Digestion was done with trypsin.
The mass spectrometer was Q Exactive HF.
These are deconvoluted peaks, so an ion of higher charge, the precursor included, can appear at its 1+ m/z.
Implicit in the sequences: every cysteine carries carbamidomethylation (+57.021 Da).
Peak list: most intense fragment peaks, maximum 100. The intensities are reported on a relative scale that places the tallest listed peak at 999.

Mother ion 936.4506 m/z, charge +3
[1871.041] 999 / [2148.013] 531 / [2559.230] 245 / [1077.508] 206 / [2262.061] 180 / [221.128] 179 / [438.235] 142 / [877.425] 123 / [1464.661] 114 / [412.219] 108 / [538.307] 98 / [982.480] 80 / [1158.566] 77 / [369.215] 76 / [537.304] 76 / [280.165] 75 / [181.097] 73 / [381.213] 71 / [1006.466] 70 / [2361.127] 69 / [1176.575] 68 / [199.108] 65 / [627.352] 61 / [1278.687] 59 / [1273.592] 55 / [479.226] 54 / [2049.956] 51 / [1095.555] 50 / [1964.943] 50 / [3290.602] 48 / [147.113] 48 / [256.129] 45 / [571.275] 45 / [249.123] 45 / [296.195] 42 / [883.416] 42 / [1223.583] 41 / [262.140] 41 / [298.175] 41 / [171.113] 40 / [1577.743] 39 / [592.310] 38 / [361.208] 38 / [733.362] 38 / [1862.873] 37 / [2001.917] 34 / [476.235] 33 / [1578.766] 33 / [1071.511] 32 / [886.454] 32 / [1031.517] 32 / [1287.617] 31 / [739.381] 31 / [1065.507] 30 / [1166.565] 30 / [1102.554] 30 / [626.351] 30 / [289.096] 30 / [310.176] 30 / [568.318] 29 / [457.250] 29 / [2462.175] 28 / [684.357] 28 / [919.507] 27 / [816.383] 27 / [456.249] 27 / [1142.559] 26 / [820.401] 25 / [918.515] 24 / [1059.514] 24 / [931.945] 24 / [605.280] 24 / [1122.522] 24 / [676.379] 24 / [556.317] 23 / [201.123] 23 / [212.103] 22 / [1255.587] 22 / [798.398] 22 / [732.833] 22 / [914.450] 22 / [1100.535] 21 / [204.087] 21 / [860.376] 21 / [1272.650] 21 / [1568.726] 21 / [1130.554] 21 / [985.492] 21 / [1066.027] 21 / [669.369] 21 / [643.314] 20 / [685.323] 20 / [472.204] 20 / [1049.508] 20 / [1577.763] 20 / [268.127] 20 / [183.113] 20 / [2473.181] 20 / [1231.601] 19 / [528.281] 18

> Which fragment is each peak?
y1 +K at 147.113 | y2 +D at 262.140 | y3 +V at 361.208 | y4 +D at 476.235 | y5 +E at 605.280 | y7 +SK at 820.401 | y8 +G at 877.425 | y9 +E at 1006.466 | y10 +A at 1077.508 | y11 +V at 1176.575 | y13 +CQ at 1464.661 | y13 2+ at 732.833 | y14 +I at 1577.743 | y17 +GEV at 1862.873 | y17 2+ at 931.945 | y18 2+ +T at 982.480 | y20 +PS at 2148.013 | y21 +N at 2262.061 | y22 +V at 2361.127 | y23 +T at 2462.175 | y23 2+ at 1231.601 | y24 +P at 2559.230 | b2 +TF at 249.123 | b22 2+ at 1166.565 | b24 2+ +DV at 1273.592 | y11-H2O at 1158.566 | y12-NH3 at 1287.617 | y20-H2O 2+ at 1065.507 | y21-H2O 2+ at 1122.522 | b5-H2O at 528.281 | b6-NH3 at 643.314 | b7-H2O at 739.381 | a2 at 221.128 | internal VA at 171.113 | internal PT-H2O at 181.097 | internal TV-H2O at 183.113 | internal PT at 199.108 | internal TV at 201.123 | internal NP at 212.103 | internal PTV-H2O at 280.165 | internal CQ at 289.096 | internal PTV at 298.175 | internal PTVN at 412.219 | internal PSTGE at 472.204 | internal PSTGEV at 571.275

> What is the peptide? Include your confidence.
TFPTVNPSTGEVICQVAEGSKEDVDK
Certainty: secure
Could also be: none

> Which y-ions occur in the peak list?
y1, y2, y3, y4, y5, y7, y8, y9, y10, y11, y13, y14, y17, y18, y20, y21, y22, y23 and y24.

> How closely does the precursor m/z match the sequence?
Computed m/z 936.4516, giving -1.1 ppm error.